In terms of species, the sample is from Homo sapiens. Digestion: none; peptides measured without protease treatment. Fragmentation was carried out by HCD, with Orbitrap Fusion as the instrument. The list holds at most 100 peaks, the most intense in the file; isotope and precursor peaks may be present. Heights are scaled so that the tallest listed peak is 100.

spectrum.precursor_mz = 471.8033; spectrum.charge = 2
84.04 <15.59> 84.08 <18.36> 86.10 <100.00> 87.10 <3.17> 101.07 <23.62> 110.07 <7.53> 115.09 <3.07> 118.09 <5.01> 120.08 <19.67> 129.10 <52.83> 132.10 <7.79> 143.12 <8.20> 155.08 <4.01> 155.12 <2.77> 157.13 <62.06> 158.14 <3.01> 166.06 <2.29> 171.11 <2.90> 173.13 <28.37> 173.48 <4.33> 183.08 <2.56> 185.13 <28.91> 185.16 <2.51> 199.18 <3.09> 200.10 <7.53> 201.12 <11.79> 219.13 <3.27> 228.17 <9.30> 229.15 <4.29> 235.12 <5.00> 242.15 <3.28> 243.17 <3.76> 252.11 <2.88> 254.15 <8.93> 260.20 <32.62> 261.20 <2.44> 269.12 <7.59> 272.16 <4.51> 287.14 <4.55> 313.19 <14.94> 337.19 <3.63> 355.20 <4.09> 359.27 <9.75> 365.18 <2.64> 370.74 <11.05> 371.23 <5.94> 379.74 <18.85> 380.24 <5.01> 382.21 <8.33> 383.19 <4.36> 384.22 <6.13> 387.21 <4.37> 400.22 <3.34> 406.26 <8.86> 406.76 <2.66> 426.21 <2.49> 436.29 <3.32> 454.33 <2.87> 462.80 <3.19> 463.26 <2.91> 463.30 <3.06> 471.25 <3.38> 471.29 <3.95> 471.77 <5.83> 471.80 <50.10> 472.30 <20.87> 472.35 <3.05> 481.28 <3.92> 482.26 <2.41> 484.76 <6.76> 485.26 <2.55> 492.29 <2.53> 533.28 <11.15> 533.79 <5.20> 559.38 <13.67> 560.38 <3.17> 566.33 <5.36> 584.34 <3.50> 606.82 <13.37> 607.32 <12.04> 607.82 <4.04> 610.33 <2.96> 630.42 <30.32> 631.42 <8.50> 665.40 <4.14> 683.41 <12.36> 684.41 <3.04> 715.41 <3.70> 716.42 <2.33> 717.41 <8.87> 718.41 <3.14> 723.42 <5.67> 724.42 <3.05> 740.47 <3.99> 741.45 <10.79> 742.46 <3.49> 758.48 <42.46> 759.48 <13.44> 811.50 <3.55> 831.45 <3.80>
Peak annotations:
m/z 132.10: y(1)
m/z 260.20: y(2)
m/z 359.27: y(3)
m/z 559.38: y(5)
m/z 630.42: y(6)
m/z 758.48: y(7)
m/z 379.74: y(7)(2+)
m/z 436.29: y(8)(2+)
m/z 185.13: b(2)
m/z 313.19: b(3)
m/z 384.22: b(4)
m/z 584.34: b(6)
m/z 683.41: b(7)
m/z 811.50: b(8)
m/z 406.26: b(8)(2+)
m/z 243.17: y(2)-17
m/z 740.47: y(7)-18
m/z 741.45: y(7)-17
m/z 370.74: y(7)-18(2+)
m/z 566.33: b(6)-18
m/z 665.40: b(7)-18
m/z 157.13: a(2)
m/z 462.80: precursor-18(2+)
m/z 471.80: precursor(2+)
m/z 173.13: int(SI-28)
m/z 200.10: int(QA)
m/z 201.12: int(SI)
m/z 228.17: int(VK)
m/z 242.15: int(LQ)
m/z 254.15: int(ASI-18)
m/z 269.12: int(QAS-18)
m/z 272.16: int(ASI)
m/z 287.14: int(QAS)
m/z 400.22: int(LQAS)
m/z 84.04: imm Q-17
m/z 84.08: imm K-17
m/z 86.10: imm L/I
m/z 101.07: imm Q
m/z 87.10: imm L/I M+1
m/z 158.14: a(2) M+1
m/z 261.20: y(2) M+1
m/z 380.24: y(7)(2+) M+1
m/z 406.76: b(8)(2+) M+1
m/z 463.30: precursor-18(2+) M+1
m/z 472.30: precursor(2+) M+1
m/z 560.38: y(5) M+1
m/z 631.42: y(6) M+1
m/z 684.41: b(7) M+1
m/z 742.46: y(7)-17 M+1
m/z 759.48: y(7) M+1
Candidates: {"ALQASIVKL": "99%"}
Elemental formula: C43H79N11O12; Precursor error: +1.1 ppm; Explained intensity: 71%; Bonds covered: 7 of 8; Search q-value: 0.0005; Organism: Homo sapiens; Measured neutral mass: 941.592 Da